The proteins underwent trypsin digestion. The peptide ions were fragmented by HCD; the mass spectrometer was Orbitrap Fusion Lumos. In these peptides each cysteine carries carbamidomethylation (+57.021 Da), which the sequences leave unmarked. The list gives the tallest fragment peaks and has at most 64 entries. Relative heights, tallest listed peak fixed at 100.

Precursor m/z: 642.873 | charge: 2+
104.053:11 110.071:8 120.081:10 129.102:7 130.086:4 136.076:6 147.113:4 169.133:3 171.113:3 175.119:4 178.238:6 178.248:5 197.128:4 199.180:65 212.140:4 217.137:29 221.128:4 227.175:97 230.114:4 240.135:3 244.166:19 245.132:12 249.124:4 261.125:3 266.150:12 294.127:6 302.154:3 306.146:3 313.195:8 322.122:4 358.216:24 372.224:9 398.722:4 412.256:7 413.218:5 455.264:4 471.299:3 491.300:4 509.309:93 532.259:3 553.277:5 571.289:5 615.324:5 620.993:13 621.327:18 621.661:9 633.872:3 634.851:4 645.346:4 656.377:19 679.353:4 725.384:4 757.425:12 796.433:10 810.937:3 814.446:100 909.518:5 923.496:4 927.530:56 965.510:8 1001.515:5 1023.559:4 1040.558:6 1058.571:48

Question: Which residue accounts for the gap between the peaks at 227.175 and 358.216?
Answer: Between the peaks lies a gap of 131.041, matching methionine (M), for which the residue mass is 131.040.

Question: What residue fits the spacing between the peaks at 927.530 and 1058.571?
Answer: The interval measures 131.041 and matches methionine (M), residue mass 131.040.

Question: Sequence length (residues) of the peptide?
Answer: Length: 12 residues.

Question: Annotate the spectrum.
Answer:
147.113  y1 +K
244.166  y2 +P
412.256  y4 +PA
509.309  y5 +P
656.377  y6 +F
757.425  y7 +T
814.446  y8 +G
927.530  y9 +L
1058.571  y10 +M
227.175  b2 +LL
358.216  b3 +M
471.299  b4 +L
129.102  y1-18
130.086  y1-17
796.433  y8-18
398.722  y8-18^2
909.518  y9-18
455.264  y9-18^2
1040.558  y10-18
199.180  a2
633.872  prec-18^2
171.113  int(LG)
217.137  int(LM-28)
221.128  int(TF-28)
245.132  int(LM)
249.124  int(TF)
266.150  int(PPA)
302.154  int(MLG)
306.146  int(GTF)
413.218  int(FPPA)
104.053  M immonium
120.081  F immonium

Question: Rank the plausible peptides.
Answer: LLMLGTFPPAPK
P(correct): 0.99
Next best: none in contention

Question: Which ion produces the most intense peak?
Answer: m/z 814.446 is labelled y8, which refers to the last 8 residues (GTFPPAPK), charge 1+.

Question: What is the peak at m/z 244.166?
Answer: Peak at m/z 244.166, assigned y2: the last 2 residues (PK), charge 1+.